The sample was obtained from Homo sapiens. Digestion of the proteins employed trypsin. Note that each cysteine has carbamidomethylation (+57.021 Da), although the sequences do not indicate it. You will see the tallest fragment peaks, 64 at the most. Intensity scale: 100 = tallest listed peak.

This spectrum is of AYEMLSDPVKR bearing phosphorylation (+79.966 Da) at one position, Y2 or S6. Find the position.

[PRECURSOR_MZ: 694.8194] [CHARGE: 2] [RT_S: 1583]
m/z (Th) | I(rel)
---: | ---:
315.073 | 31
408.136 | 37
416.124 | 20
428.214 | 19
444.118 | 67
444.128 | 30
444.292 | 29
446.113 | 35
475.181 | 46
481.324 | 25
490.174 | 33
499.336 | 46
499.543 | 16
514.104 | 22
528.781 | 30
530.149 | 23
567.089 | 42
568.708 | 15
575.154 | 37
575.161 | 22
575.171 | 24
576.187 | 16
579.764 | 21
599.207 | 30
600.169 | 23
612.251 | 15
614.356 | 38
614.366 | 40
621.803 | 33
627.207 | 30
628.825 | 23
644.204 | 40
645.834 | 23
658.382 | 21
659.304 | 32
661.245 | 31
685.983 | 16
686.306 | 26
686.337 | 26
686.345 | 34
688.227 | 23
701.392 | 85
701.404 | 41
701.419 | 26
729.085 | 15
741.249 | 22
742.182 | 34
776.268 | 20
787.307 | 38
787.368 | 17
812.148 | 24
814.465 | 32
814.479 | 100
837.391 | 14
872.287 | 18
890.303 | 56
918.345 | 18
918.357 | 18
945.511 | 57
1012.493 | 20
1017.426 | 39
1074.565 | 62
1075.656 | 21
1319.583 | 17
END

Y2 is the modified position, so the peptide reads AY[Phospho]EMLSDPVKR. Checked against b3 at 444.118, y6 at 701.392 and y7 at 814.479: Y2 fits, no fit for S6.

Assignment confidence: 99%
Explained peaks: 315.073 b2, 416.124 a3, 444.118 b3, 481.324 y4-H2O, 499.336 y4, 528.781 y9-H2O^2, 575.154 b4, 614.366 y5, 645.834 parent-H3PO4^2, 659.304 y10^2, 686.306 parent-NH3^2, 701.392 y6, 814.479 y7, 872.287 b7-H2O, 890.303 b7, 945.511 y8, 1074.565 y9